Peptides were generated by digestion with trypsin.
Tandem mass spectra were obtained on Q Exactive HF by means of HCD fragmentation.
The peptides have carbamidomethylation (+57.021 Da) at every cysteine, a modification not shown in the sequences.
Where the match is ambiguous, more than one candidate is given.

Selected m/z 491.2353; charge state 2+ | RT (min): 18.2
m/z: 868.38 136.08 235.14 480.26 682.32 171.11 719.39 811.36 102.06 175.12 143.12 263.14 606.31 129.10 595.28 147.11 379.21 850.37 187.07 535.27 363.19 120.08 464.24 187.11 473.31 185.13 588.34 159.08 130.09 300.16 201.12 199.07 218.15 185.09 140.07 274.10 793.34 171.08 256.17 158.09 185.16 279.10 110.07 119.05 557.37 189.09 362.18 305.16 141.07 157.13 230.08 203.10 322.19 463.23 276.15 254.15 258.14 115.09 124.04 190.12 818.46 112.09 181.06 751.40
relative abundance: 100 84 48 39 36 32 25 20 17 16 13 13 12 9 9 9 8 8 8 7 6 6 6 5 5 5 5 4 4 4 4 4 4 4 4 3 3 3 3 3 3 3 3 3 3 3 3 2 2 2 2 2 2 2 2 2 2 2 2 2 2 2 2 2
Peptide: IGESDTGFR
Conf.: confident, 99%
PTMs: none
Theoretical neutral mass: 980.4563 Da
Backbone bonds with an ion: 8 of 8
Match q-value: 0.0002
Observed mass: 980.456 Da
Termini: one end was not made by the enzyme
Residues whose order the peaks leave open: none
Peak annotations: 102.06 is imm E | 112.09 is imm R-NH3 | 120.08 is imm F | 141.07 is int(TG-H2O) | 143.12 is a2+ | 158.09 is y1-NH3+ | 159.08 is int(TG) | 171.11 is b2+ | 175.12 is y1+ | 187.07 is int(GE) | 274.10 is int(GES) | 300.16 is b3+ | 305.16 is y2-NH3+ | 322.19 is y2+ | 362.18 is y3-NH3+ | 379.21 is y3+ | 463.23 is y4-NH3+ | 480.26 is y4+ | 595.28 is y5+ | 682.32 is y6+ | 793.34 is y7-H2O+ | 811.36 is y7+ | 850.37 is y8-H2O+ | 868.38 is y8+